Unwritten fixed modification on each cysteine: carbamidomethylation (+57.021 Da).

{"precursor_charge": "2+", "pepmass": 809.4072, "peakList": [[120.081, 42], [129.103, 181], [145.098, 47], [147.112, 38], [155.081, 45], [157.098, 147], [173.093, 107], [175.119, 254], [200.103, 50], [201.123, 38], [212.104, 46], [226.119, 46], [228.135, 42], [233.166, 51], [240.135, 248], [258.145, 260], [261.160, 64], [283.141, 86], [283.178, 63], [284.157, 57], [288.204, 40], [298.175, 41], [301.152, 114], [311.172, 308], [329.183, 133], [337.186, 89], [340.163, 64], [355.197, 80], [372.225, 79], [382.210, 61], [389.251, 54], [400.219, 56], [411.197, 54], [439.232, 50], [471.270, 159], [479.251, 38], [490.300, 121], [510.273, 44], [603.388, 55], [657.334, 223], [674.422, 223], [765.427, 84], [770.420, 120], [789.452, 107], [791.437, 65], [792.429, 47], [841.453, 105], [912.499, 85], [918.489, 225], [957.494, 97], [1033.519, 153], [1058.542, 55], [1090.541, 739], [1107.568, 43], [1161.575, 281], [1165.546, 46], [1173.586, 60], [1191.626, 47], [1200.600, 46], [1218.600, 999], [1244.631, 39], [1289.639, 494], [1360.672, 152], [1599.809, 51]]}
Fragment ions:
ion	m/z
a2	129.103
internal TA-CO	145.098
internal TA-H2O	155.081
b2	157.098
internal TA	173.093
y1	175.119
internal AAG	200.103
internal VT	201.123
b3-H2O	240.135
b3	258.145
y2	288.204
internal TAAG	301.152
b4-H2O	311.172
b4	329.183
y3-NH3	372.225
b5-H2O	382.210
y3	389.251
b5	400.219
b6-H2O	439.232
y4	490.300
b7-H2O	510.273
y5	603.388
y6	674.422
y7	789.452
y8	918.489
y9	1033.519
y10	1090.541
y11	1161.575
y12	1218.600
y13	1289.639
y14	1360.672
Proposed peptides:
1) GVTAAGAGDEDALTTIR	secure
Mods: none
Elemental formula: C66H112N20O27
Explained intensity: 72%
Cleavages seen: 15 of 16
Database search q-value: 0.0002
Protein match: Serine hydroxymethyltransferase (glyA3, A0ABY3YZP1)
Residues: 389-405
Taxon: Streptomyces rimosus

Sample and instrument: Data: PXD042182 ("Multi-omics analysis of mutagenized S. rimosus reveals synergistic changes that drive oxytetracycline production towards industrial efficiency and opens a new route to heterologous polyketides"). Origin (species): Streptomyces rimosus subsp. rimosus. Conditions of this sample: material: cells. Protein digestion was performed with trypsin. The experiment used Q Exactive HF as its mass spectrometer. Multiply charged fragments may be listed at their singly charged m/z, since the data were charge-deconvoluted.